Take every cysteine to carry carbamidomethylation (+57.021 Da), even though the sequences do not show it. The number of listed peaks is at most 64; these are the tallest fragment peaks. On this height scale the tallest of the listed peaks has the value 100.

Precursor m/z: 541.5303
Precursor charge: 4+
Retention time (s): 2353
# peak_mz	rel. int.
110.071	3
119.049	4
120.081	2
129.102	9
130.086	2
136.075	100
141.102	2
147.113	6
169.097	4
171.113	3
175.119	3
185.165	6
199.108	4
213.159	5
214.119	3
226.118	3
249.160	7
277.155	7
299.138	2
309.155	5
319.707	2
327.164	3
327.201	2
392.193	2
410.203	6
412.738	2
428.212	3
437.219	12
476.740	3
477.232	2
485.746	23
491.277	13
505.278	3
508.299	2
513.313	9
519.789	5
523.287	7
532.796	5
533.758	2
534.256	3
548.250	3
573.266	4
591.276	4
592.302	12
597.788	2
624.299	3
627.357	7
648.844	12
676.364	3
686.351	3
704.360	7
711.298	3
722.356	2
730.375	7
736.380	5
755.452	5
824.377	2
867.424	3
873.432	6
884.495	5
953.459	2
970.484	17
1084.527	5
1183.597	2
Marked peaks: y1 +K = 147.113; y6 = 736.380; y7 +H = 873.432; y7^2 = 437.219; y8 +P = 970.484; y8^2 = 485.746; y9 +N = 1084.527; y10 +V = 1183.597; y10^2 = 592.302; y11^2 +L = 648.844; y12^2 +Y = 730.375; b7 = 704.360; b8 +Y = 867.424; y1-18 = 129.102; y1-17 = 130.086; y7-18^2 = 428.212; y8-17 = 953.459; y8-18^2 = 476.740; y8-17^2 = 477.232; y9-18^2 = 533.758; y9-17^2 = 534.256; b6-18 = 523.287; b7-18 = 686.351; a7 = 676.364; internal PA-28 = 141.102; internal PA = 169.097; internal LV-28 = 185.165; internal LV = 213.159; internal VN = 214.119; internal PAG = 226.118; internal YL-28 = 249.160; internal YL = 277.155; internal PAGT = 327.164; internal LVN = 327.201; internal PAGTTY = 591.276; internal PHD[-18.0106]HQN = 711.298; immonium H = 110.071; immonium Y = 136.075
Rank 1: IPAGTTYYLVNPHD[-18.0106]HQNLK
Confidence: very low, 35%

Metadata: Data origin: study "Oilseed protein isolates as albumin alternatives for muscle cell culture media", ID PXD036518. Digestion: trypsin. Setup: Orbitrap Exploris 480, HCD.